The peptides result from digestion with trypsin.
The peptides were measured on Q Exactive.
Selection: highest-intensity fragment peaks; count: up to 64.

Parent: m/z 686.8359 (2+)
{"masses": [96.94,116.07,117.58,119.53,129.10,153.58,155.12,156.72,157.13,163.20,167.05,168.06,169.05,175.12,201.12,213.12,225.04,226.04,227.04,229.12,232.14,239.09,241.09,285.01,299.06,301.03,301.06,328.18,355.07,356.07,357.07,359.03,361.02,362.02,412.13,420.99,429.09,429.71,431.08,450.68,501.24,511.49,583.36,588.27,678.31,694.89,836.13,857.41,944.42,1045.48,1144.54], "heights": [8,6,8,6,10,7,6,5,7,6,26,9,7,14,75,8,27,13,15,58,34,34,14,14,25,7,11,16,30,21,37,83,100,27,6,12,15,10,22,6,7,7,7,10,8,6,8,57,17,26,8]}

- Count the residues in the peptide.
  14 residues in total.

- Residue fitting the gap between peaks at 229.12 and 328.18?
  The residue mass of valine (V) is 99.07, which matches the gap of 99.06.

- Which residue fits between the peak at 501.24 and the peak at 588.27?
  The difference is 87.03, which corresponds to serine (S), residue mass 87.03.

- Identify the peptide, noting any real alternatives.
  DIVTSPTASGPDGR
Certainty: 99%

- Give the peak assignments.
  y1 = 175.12 | y2 = 232.14 | y5 = 501.24 | y6 = 588.27 | y9 = 857.41 | y11 = 1045.48 | b2 = 229.12 | b3 = 328.18 | a2 = 201.12 | precursor-NH3++ = 678.31